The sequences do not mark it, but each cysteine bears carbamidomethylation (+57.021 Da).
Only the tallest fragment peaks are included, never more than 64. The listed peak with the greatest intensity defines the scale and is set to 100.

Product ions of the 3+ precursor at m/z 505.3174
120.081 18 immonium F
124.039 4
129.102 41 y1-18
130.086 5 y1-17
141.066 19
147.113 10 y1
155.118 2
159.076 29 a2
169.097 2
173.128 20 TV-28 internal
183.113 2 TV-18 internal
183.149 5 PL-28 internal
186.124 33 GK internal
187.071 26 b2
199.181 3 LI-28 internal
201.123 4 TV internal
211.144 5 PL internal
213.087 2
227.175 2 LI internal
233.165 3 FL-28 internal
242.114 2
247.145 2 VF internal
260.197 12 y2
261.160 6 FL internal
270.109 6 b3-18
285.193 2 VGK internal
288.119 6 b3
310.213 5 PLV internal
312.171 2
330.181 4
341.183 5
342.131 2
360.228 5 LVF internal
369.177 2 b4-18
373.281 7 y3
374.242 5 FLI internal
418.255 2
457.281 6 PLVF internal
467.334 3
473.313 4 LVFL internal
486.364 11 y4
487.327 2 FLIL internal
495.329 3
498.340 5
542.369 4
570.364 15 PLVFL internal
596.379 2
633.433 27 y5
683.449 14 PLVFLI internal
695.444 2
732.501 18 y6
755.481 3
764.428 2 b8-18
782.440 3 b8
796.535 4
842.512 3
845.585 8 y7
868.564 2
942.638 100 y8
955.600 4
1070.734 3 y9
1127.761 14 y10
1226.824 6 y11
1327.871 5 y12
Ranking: {"GETVGKPLVFLILK": 0.99}
Bond coverage: 12 of 13; Neutral mass: 1512.930 Da

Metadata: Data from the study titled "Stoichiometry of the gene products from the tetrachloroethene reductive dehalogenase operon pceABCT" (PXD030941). Digestion enzyme: trypsin. MS instrument: Orbitrap Exploris 480.